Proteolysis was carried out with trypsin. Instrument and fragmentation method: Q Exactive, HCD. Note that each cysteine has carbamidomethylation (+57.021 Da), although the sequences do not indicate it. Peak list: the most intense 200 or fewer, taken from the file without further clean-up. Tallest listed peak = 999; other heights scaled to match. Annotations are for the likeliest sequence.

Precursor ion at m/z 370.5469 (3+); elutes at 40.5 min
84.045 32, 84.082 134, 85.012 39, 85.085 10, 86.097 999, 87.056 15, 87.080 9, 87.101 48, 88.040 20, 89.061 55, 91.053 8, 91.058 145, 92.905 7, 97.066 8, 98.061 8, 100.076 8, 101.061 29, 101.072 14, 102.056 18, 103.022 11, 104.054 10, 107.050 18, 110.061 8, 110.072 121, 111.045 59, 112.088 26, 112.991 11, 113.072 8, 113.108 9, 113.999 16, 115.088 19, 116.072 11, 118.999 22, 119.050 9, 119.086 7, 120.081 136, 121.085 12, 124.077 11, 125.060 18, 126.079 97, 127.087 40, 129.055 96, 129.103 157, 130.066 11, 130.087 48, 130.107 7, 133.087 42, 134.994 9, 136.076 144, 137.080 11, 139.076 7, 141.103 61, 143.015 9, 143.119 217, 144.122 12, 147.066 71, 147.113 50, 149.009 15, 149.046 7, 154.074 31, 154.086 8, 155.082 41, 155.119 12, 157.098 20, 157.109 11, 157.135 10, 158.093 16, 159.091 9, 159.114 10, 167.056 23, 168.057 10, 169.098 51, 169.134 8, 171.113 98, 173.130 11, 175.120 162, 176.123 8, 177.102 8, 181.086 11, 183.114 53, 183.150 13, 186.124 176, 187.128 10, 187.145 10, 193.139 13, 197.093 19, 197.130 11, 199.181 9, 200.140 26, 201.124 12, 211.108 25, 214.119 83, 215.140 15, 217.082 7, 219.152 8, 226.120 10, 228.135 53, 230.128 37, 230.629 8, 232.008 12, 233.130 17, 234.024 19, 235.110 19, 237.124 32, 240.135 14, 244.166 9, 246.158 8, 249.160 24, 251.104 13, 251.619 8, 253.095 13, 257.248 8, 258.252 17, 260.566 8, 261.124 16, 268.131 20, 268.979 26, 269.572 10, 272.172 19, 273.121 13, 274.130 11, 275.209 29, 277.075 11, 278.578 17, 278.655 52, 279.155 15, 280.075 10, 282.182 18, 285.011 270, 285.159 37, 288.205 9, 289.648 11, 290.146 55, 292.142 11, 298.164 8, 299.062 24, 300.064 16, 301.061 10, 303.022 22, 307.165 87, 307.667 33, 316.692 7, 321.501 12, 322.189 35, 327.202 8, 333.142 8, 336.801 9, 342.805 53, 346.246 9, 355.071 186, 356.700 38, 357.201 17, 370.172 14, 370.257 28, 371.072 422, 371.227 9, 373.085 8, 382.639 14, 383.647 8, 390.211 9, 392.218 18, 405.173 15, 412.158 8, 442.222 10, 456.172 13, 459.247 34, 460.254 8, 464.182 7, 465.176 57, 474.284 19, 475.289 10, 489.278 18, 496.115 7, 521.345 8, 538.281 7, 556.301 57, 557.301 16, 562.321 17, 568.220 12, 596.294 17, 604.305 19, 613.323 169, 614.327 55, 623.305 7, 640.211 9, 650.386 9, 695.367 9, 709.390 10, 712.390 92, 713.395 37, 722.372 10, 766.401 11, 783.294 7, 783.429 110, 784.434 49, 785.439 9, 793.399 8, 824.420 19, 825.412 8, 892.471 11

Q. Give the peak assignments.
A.
  175.120 y1 +R
  322.189 y2 +F
  459.247 y3 +H
  230.128 y3++
  556.301 y4 +P
  278.655 y4++
  613.323 y5 +G
  307.165 y5++
  712.390 y6 +V
  356.700 y6++
  783.429 y7 +A
  392.218 y7++
  228.135 b2 +IN
  327.202 b3 +V
  157.109 y1-H2O
  158.093 y1-NH3
  442.222 y3-NH3
  596.294 y5-NH3
  695.367 y6-NH3
  766.401 y7-NH3
  211.108 b2-NH3
  200.140 a2
  285.159 NVA internal
  292.142 GPH internal
  86.097 immonium L/I
  87.056 immonium N
  110.072 immonium H
  112.088 immonium R-NH3
  120.081 immonium F
  87.101 immonium L/I iso1
  121.085 immonium F iso1
  176.123 y1 iso1
  230.629 y3++ iso1
  279.155 y4++ iso1
  307.667 y5++ iso1
  357.201 y6++ iso1
  460.254 y3 iso1
  557.301 y4 iso1
  614.327 y5 iso1
  713.395 y6 iso1
  784.434 y7 iso1
  785.439 y7 iso2

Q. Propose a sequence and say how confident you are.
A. INVAVGPHFR (very high)